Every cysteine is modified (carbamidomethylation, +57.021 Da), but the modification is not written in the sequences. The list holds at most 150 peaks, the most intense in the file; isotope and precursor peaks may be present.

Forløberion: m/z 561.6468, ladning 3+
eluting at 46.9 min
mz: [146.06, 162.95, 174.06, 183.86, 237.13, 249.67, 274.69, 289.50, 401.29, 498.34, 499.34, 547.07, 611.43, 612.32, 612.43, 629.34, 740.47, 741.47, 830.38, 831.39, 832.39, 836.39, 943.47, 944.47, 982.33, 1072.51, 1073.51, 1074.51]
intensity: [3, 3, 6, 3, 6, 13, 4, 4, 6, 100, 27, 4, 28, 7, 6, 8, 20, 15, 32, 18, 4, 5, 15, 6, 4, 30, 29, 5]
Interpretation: VHFLDW[Dioxidation]LELPLLR
Estimated confidence: fairly high
Runners-up: none found
Molecular formula: C81H123N19O20
Intensity explained: 89%
Bonds covered: 7 of 12
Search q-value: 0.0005
Source protein: Potassium-transporting ATPase potassium-binding subunit (kdpA2, A0A0D8FVZ9)
Protein's organism: Ferrimicrobium acidiphilum
Precursor neutral mass: 1681.919 Da
Order taken from the database: V1-H2, F3-D5, L11-R13
Assigned peaks: y3 (401.29) | y4 (498.34) | y4^2 (249.67) | y5 (611.43) | y6 (740.47) | b2 (237.13) | b5 (612.32) | b6 (830.38) | b7 (943.47) | b8 (1072.51) | y4 iso1 (499.34) | y5 iso1 (612.43) | y6 iso1 (741.47) | b6 iso1 (831.39) | b6 iso2 (832.39) | b7 iso1 (944.47) | b8 iso1 (1073.51) | b8 iso2 (1074.51)

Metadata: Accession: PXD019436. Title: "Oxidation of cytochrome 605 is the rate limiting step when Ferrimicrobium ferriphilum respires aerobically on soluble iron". Sampled organism(s): Ferrimicrobium acidiphilum DSM 19497. Peptides were produced with trypsin as the protease. Spectra were recorded on Orbitrap Fusion using HCD fragmentation.